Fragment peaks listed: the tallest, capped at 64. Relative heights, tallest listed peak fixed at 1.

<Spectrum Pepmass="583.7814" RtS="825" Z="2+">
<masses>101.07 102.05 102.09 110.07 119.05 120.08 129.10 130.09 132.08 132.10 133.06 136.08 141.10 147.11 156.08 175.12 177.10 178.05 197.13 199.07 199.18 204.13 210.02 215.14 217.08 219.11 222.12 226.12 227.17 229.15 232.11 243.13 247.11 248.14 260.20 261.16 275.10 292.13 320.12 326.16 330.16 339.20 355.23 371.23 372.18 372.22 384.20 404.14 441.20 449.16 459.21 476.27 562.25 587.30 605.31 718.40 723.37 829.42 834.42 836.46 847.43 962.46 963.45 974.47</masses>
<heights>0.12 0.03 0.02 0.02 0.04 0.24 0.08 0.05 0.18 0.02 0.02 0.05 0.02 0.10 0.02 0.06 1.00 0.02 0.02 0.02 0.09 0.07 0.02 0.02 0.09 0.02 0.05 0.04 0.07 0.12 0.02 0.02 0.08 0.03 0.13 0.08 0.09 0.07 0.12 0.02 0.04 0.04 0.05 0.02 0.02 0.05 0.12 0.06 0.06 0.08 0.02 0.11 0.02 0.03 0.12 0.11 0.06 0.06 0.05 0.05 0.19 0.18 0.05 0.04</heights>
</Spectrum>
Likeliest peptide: (cam)-FDELESELK - highly likely, 85%
PTMs: carbamidomethylation on the N-terminus
Explained intensity: 60%
Protein match: Vacuolar proton translocating ATPase 100 kDa subunit (vatM, Q54E04)
Neutral mass: 1165.548 Da
Residues whose order the peaks leave open: S6-E7
Fragment annotation: imm(E) (102.05), imm(F) (120.08), y1-18 (129.10), y1-17 (130.09), y1 (147.11), a1 (177.10), int ES-18 (199.07), int EL-28 (215.14), int ES (217.08), int EL (243.13), y2 (260.20), a2 (292.13), b2 (320.12), int LES (330.16), y3-18 (371.23), int ELE (372.18), b3 (449.16), int ELES (459.21), y4 (476.27), b4 (562.25), y5-18 (587.30), y5 (605.31), y6 (718.40), y7-18 (829.42), y7 (847.43), y8 (962.46)

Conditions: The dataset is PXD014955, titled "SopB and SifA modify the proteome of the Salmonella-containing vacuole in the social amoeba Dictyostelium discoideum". Species in the dataset: Dictyostelium discoideum and Salmonella enterica subsp. enterica serovar Typhimurium str. 14028S. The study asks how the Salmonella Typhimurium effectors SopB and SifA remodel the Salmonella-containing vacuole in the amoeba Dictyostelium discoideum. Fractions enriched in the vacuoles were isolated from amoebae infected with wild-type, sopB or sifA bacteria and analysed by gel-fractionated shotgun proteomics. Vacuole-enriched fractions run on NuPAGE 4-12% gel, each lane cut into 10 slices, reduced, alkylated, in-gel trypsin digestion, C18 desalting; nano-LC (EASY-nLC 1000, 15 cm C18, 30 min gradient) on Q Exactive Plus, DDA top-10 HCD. The sample: fraction: gel slice 1. Digestion: trypsin. Tandem mass spectra were obtained by HCD.